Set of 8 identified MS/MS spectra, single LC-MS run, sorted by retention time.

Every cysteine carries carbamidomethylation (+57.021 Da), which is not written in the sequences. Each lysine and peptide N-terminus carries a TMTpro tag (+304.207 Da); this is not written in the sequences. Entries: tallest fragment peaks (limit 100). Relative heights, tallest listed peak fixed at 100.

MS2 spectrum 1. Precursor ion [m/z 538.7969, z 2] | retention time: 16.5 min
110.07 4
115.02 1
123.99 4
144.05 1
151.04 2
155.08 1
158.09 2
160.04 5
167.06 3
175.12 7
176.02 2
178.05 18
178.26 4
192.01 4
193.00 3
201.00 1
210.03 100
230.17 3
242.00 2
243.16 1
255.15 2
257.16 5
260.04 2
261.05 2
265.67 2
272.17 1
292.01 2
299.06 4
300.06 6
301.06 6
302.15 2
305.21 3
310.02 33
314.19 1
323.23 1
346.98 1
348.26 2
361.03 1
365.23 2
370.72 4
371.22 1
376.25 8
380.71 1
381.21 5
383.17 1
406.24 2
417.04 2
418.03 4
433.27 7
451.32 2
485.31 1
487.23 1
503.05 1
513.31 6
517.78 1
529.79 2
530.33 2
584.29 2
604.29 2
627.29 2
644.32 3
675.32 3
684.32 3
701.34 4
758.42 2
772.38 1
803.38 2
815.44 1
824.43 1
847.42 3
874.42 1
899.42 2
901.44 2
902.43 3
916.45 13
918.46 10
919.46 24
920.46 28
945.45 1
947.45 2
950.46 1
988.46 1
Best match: AGPPMGSR
Posterior probability: 0.90
Interpreted peaks: 376.25 (b1); 175.12 (y1); 433.27 (b2); 701.34 (y7); 644.32 (y6); 684.32 (y7-NH3); 305.21 (intact tag); 348.26 (a1); 529.79 (parent-H2O^2); 627.29 (y6-NH3); 758.42 (b5); 158.09 (y1-NH3); 530.33 (b3); 302.15 (y3-NH3); 815.44 (b6)

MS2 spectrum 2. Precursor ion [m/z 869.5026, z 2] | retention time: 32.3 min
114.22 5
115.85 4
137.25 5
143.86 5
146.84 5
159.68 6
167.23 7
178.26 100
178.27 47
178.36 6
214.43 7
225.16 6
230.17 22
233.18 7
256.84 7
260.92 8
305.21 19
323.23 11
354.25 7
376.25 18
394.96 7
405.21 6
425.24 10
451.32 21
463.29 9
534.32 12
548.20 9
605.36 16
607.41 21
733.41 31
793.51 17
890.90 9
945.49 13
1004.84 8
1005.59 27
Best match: ASAAQPDSVGVK
Posterior probability: 0.99
Interpreted peaks: 733.41 (b5); 1005.59 (y7); 451.32 (y1); 607.41 (y3); 305.21 (intact tag); 376.25 (b1); 793.51 (y5); 605.36 (b4); 945.49 (b7); 534.32 (b3); 463.29 (b2)

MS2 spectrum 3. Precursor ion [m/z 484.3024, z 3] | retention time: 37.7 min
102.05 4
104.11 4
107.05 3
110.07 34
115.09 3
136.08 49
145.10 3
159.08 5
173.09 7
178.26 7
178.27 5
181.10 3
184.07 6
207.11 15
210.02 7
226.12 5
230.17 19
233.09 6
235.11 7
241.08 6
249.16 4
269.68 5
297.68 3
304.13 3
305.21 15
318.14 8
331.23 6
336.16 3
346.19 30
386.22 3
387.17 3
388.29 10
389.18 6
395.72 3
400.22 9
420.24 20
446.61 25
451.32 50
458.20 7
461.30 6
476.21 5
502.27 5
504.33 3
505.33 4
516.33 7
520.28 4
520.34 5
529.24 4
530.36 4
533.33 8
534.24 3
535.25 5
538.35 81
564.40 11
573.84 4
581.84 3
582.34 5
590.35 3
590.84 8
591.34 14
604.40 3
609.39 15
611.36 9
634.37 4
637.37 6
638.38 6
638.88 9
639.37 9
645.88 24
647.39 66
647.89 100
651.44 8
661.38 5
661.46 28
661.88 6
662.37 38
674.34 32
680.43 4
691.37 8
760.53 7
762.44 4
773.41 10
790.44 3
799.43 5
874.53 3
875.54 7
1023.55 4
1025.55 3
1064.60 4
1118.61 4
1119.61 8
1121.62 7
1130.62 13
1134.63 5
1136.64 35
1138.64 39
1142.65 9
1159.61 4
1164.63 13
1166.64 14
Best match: DRDVPKL
Posterior probability: 0.90
Interpreted peaks: 674.34 (b3-NH3); 346.19 (b3^2); 661.46 (y3); 420.24 (b1); 305.21 (intact tag); 564.40 (y2); 773.41 (b4-NH3); 691.37 (b3); 516.33 (y6^2); 760.53 (y4); 331.23 (y3^2); 762.44 (a4); 790.44 (b4); 395.72 (b4^2)

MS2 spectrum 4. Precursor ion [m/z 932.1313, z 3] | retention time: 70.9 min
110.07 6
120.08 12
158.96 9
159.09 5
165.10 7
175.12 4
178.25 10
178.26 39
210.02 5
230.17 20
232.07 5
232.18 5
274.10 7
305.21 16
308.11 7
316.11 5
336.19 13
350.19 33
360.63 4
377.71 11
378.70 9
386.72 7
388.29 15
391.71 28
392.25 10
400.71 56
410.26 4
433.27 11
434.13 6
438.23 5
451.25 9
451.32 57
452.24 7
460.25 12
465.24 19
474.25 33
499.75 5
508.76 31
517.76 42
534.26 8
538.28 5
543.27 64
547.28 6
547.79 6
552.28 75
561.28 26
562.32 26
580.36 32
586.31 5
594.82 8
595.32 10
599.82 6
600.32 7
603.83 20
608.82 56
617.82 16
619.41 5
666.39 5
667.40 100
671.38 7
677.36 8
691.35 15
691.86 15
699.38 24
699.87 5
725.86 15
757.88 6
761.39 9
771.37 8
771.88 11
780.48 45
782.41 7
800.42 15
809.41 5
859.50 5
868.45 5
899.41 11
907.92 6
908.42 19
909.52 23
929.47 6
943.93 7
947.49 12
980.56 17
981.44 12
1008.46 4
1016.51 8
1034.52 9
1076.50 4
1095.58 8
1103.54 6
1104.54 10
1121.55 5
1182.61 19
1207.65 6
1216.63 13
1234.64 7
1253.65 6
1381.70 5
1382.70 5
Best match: QEHTFSSLFCASDAEISEK
Posterior probability: 0.99
Interpreted peaks: 667.40 (y3); 552.28 (b7-H2O^2); 451.32 (y1); 608.82 (b8-H2O^2); 400.71 (b4^2); 780.48 (y4); 517.76 (b6^2); 474.25 (b5^2); 350.19 (b3^2); 580.36 (y2); 508.76 (b6-H2O^2); 391.71 (b4-H2O^2); 561.28 (b7^2); 562.32 (b2); 699.38 (b3); 909.52 (y5); 465.24 (b5-H2O^2); 1182.61 (y8); 980.56 (y6); 305.21 (intact tag); 617.82 (b8^2); 691.86 (b9^2 M+1); 800.42 (b4); 691.35 (b9^2); 1216.63 (b8-H2O); 120.08 (F immonium); 947.49 (b5); 433.27 (b1); 771.88 (y11-H2O^2); 899.41 (b13-NH3^2); 1034.52 (b6); 771.37 (b10^2); 1095.58 (y7); 1016.51 (b6-H2O); 308.11 (int. FC); 274.10 (int. ASD); 671.38 (a3); 782.41 (b4-H2O); 1234.64 (b8); 907.92 (b13^2); 110.07 (H immonium); 929.47 (b5-H2O); 1103.54 (b7-H2O); 434.13 (int. CASD); 1253.65 (y9); 1382.70 (b9 M+1); 316.11 (int. DAE); 232.07 (int. CA); 1381.70 (b9); 1121.55 (b7)

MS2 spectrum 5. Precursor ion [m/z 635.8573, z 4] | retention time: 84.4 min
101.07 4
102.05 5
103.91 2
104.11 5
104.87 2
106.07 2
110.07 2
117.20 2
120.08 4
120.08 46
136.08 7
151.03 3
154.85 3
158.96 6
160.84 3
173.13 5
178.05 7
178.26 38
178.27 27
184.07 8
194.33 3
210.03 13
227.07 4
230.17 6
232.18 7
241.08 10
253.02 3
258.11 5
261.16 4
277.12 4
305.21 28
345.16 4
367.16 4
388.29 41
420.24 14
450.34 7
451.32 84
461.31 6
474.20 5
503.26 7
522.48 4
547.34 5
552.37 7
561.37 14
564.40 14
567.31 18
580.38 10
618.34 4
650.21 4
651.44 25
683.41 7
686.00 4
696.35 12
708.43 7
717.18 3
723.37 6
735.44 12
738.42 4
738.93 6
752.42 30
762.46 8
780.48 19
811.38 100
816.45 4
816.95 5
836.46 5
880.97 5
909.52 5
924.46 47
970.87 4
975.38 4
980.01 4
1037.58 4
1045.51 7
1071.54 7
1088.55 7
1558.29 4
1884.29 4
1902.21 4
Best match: DFEDLFKQEESLK
Posterior probability: 0.99
Interpreted peaks: 811.38 (b4); 451.32 (y1); 924.46 (b5); 120.08 (F immonium); 752.42 (b7^2); 305.21 (intact tag); 651.44 (y3); 780.48 (y4); 567.31 (b2); 420.24 (b1); 561.37 (int. KQ); 564.40 (y2); 735.44 (y7^2); 696.35 (b3); 580.38 (int. FK); 762.46 (y4-H2O); 1071.54 (b6); 708.43 (int. FKQ); 909.52 (y5); 816.95 (b8^2 M+1); 258.11 (int. QE); 880.97 (b9^2); 102.05 (E immonium); 1037.58 (y6); 816.45 (b8^2); 980.01 (b11-H2O^2); 261.16 (int. LF); 277.12 (int. FE); 101.07 (Q immonium)

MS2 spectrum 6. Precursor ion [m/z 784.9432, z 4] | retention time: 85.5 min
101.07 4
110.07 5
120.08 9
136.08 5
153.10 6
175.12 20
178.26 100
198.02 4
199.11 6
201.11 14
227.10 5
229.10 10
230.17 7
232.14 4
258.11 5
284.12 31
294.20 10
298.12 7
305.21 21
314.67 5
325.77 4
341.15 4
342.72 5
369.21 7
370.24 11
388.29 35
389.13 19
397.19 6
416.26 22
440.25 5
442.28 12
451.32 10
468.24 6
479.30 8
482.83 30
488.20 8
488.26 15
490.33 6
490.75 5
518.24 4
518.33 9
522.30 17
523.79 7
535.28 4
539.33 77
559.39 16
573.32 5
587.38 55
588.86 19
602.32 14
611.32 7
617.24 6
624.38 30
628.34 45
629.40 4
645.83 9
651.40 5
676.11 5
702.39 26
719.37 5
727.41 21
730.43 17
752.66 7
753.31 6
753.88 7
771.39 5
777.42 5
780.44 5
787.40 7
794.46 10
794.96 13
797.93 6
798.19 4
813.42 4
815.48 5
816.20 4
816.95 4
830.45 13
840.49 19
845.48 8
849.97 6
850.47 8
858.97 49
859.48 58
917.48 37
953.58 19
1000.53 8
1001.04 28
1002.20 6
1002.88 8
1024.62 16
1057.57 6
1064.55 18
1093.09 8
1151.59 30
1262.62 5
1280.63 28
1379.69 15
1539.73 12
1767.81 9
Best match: AGVKPDAPDQEPEGLALLVPDIQR
Posterior probability: 0.99
Interpreted peaks: 859.48 (b11^2 M+1); 858.97 (b11^2); 628.34 (y5); 284.12 (int. PDA); 482.83 (b4^2); 624.38 (b7^2); 702.39 (y13-NH3^2); 416.26 (y3); 727.41 (y6); 305.21 (intact tag); 175.12 (y1); 953.58 (y8); 588.86 (b6^2); 840.49 (y7); 730.43 (b9^2); 1024.62 (y9); 794.96 (b10^2 M+1); 830.45 (y15-H2O^2); 794.46 (b10^2); 850.47 (b11-NH3^2); 1000.53 (b14^2); 611.32 (y5-NH3); 468.24 (int. PEGLA); 849.97 (b11-H2O^2); 314.67 (y5^2); 780.44 (parent-H2O^4); 341.15 (int. PDQ); 101.07 (Q immonium)

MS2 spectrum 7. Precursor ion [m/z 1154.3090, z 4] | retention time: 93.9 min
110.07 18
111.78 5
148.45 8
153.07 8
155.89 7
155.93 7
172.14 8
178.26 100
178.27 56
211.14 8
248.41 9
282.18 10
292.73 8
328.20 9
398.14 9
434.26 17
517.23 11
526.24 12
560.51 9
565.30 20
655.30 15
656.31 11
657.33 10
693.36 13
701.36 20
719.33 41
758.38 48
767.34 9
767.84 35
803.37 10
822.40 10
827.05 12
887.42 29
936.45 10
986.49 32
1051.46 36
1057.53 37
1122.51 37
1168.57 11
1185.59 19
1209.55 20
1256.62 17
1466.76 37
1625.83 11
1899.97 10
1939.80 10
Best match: EMQENDASM(+15.99)QNVVFDYLHATAFQGTPLAQAVEGPSENVR
Posterior probability: 0.90
Interpreted peaks: 758.38 (y7); 1057.53 (y10); 1466.76 (y14); 1122.51 (b7); 1051.46 (b6); 986.49 (y9); 887.42 (y8); 701.36 (y6); 1209.55 (b8); 565.30 (b2); 1185.59 (y11); 110.07 (H immonium); 1256.62 (y12); 434.26 (b1); 693.36 (b3); 1168.57 (y11-NH3); 822.40 (b4); 1899.97 (y18); 282.18 (int. PLA); 936.45 (b5); 211.14 (int. PL)

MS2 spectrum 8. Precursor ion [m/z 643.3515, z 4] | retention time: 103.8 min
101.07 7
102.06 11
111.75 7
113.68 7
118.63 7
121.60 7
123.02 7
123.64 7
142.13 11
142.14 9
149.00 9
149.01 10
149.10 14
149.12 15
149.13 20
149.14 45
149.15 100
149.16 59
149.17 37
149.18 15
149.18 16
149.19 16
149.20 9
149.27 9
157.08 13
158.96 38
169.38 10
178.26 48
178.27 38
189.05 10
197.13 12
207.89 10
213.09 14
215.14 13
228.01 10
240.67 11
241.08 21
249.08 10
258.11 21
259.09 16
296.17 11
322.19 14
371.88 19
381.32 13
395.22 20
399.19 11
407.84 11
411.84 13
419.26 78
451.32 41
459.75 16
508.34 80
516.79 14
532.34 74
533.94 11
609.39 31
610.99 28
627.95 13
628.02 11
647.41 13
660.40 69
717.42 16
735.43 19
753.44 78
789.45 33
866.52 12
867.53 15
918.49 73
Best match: NLQEEISDLTEQLGSTGK
Posterior probability: 0.99
Interpreted peaks: 508.34 (y2); 419.26 (b1); 753.44 (y5); 532.34 (b2); 918.49 (b5); 660.40 (b3); 451.32 (y1); 789.45 (b4); 609.39 (y3); 735.43 (y5-H2O); 866.52 (y6); 102.06 (E immonium); 101.07 (Q immonium)

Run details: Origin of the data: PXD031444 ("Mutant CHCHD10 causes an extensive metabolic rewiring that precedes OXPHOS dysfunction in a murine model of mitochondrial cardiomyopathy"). organism=Mus musculus. Sample conditions: material: heart. The digest was prepared with trypsin. Instrument and fragmentation method: Orbitrap Fusion Lumos, HCD.